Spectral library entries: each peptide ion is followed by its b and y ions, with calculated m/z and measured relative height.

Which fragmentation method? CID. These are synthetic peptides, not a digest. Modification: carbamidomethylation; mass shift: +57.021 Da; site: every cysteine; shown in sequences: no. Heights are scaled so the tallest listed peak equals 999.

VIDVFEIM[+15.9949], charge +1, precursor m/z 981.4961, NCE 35
279.137	20	y2
328.187	20	b3
408.180	40	y3
427.255	50	b4
555.248	170	y4
574.324	90	b5
654.317	50	y5
703.366	999	b6
769.344	60	y6
816.450	929	b7

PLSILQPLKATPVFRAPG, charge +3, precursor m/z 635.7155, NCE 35
211.144	50	b2
298.176	40	b3
372.214	320	y7(2+)
400.230	20	y4
411.260	40	b4
422.737	40	y8(2+)
522.303	60	y10(2+)
524.344	60	b5
531.340	130	b10(2+)
547.299	130	y5
578.846	30	y11(2+)
581.863	500	b11(2+)
627.372	80	y12(2+)
646.367	60	y6
652.403	160	b6
679.924	30	b13(2+)
691.401	100	y13(2+)
743.420	939	y7
747.943	250	y14(2+)
749.456	60	b7
753.458	20	b14(2+)
804.485	100	y15(2+)
831.509	20	b15(2+)
844.468	60	y8
848.001	999	y16(2+)
862.540	40	b8
867.027	30	b16(2+)
904.543	100	y17(2+)
915.505	50	y9
990.635	20	b9
1043.600	20	y10
1061.672	30	b10
1162.719	120	b11

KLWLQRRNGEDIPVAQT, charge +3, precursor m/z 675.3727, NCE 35
248.124	14	y2
515.282	55	y5
628.366	28	y6
641.362	28	b10(2+)
698.876	97	b11(2+)
755.418	333	b12(2+)
803.944	28	b13(2+)
853.478	916	b14(2+)
888.997	999	b15(2+)
891.966	28	y15(2+)
948.508	111	y16(2+)
953.026	500	b16(2+)

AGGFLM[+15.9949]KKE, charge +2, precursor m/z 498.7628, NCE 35
148.060	60	y1
186.087	60	b3
276.155	250	y2
333.156	230	b4
361.189	90	b7(2+)
404.250	320	y3
406.223	220	y6(2+)
425.236	519	b8(2+)
434.733	999	y7(2+)
446.240	230	b5
463.244	639	y8(2+)
551.286	290	y4
593.275	240	b6
664.370	370	y5
721.370	320	b7
811.438	50	y6
849.465	190	b8
868.460	50	y7

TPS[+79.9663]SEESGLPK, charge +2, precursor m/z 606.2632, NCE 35
199.108	190	b2
244.166	360	y2
251.155	20	y5(2+)
315.676	10	y6(2+)
357.250	40	y3
366.106	30	b3
380.198	30	y7(2+)
414.271	100	y4
423.714	30	y8(2+)
453.138	40	b4
501.303	330	y5
507.213	220	y9(2+)
555.739	999	y10(2+)
582.181	230	b5
630.346	200	y6
711.223	110	b6
759.388	110	y7
798.255	30	b7
846.420	170	y8
855.277	50	b8
968.361	110	b9
1013.419	160	y9
1065.414	60	b10

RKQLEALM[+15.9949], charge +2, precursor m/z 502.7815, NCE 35
166.053	410	y1
279.137	220	y2
285.203	50	b2
328.198	30	b5(2+)
350.174	90	y3
363.716	60	b6(2+)
413.262	100	b3
420.259	619	b7(2+)
424.731	30	y7(2+)
479.217	40	y4
526.346	140	b4
592.301	30	y5
655.389	360	b5
720.360	10	y6
726.426	390	b6
839.510	999	b7

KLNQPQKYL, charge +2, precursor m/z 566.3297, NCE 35
242.186	30	b2
242.648	20	b4(2+)
276.163	20	y4(2+)
291.174	30	b5(2+)
295.165	260	y2
355.203	30	b6(2+)
356.229	40	b3
388.719	20	y6(2+)
419.251	30	b7(2+)
423.260	160	y3
445.740	20	y7(2+)
484.288	110	b4
500.782	999	b8(2+)
502.282	110	y8(2+)
551.319	80	y4
581.341	10	b5
648.372	270	y5
709.399	200	b6
776.430	30	y6
837.494	470	b7
890.473	80	y7
1003.557	90	y8

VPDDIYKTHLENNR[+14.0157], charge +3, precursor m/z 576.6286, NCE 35
398.707	42	y6(2+)
417.220	42	y3
427.182	42	b4
449.230	83	y7(2+)
513.278	83	y8(2+)
535.269	125	b9(2+)
540.266	83	b5
546.263	167	y4
594.810	291	y9(2+)
651.352	208	y10(2+)
659.347	125	y5
708.865	375	y11(2+)
766.379	999	y12(2+)
814.905	791	y13(2+)

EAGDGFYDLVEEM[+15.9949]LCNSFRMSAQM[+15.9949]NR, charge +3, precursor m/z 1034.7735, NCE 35
373.135	10	b4
505.237	10	y8(2+)
577.225	20	b6
578.771	30	y9(2+)
622.287	30	y10(2+)
635.293	20	y5
679.309	80	y11(2+)
722.325	100	y6
740.289	30	b7
759.324	120	y12(2+)
815.866	70	y13(2+)
853.365	20	y7
855.316	20	b8
889.384	120	y14(2+)
953.905	250	y15(2+)
968.400	210	b9
1009.467	80	y8
1018.426	420	y16(2+)
1067.960	519	y17(2+)
1124.503	270	y18(2+)
1125.478	110	b19(2+)
1182.016	689	y19(2+)
1190.998	10	b20(2+)
1196.511	20	b11
1243.567	10	y10
1263.548	999	y20(2+)
1270.032	20	b22(2+)
1325.553	10	b12
1334.062	20	b23(2+)
1337.082	110	y21(2+)
1357.610	10	y11
1365.593	260	y22(2+)
1407.579	10	b24(2+)
1423.106	30	y23(2+)
1451.617	120	y24(2+)

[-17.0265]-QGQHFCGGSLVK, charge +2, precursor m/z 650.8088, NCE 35
246.181	110	y2
297.119	40	b3
359.265	40	y3
371.142	10	b6(2+)
399.653	20	b7(2+)
428.164	30	b8(2+)
434.178	549	b4
446.297	60	y4
471.680	60	b9(2+)
503.319	679	y5
528.222	30	b10(2+)
560.340	380	y6
566.782	20	y10(2+)
577.756	30	b11(2+)
581.247	440	b5
595.293	20	y11(2+)
720.371	949	y7
741.277	270	b6
798.299	80	b7
855.320	120	b8
867.439	999	y8
942.352	280	b9
1004.498	80	y9
1055.436	410	b10
1154.505	599	b11

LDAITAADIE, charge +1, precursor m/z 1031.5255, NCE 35
413.239	20	b4
514.287	30	b5
518.246	20	y5
585.324	100	b6
619.293	100	y6
656.361	180	b7
732.377	20	y7
771.388	609	b8
803.415	20	y8
884.472	999	b9
918.441	20	y9

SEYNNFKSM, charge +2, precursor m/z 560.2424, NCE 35
217.082	410	b2
237.090	549	y2
365.185	390	y3
380.145	120	b3
442.201	20	b7(2+)
452.205	470	y7(2+)
485.717	180	b8(2+)
494.188	120	b4
512.254	310	y4
516.726	40	y8(2+)
608.231	160	b5
626.297	240	y5
740.340	420	y6
755.299	390	b6
883.394	430	b7
903.403	999	y7
970.427	310	b8

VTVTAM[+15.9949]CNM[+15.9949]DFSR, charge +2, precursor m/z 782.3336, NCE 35
262.151	120	y2
300.192	10	b3
401.239	100	b4
409.219	210	y3
472.277	50	b5
473.181	20	y7(2+)
524.246	260	y4
546.699	150	y8(2+)
582.218	140	y9(2+)
619.312	70	b6
632.741	859	y10(2+)
671.282	150	y5
682.276	999	y11(2+)
732.799	140	y12(2+)
785.325	20	y6
893.386	50	b8
945.355	629	y7
1040.421	130	b9
1092.391	889	y8
1155.448	130	b10
1163.428	649	y9
1264.475	529	y10
1302.516	160	b11
1363.544	60	y11
1389.548	70	b12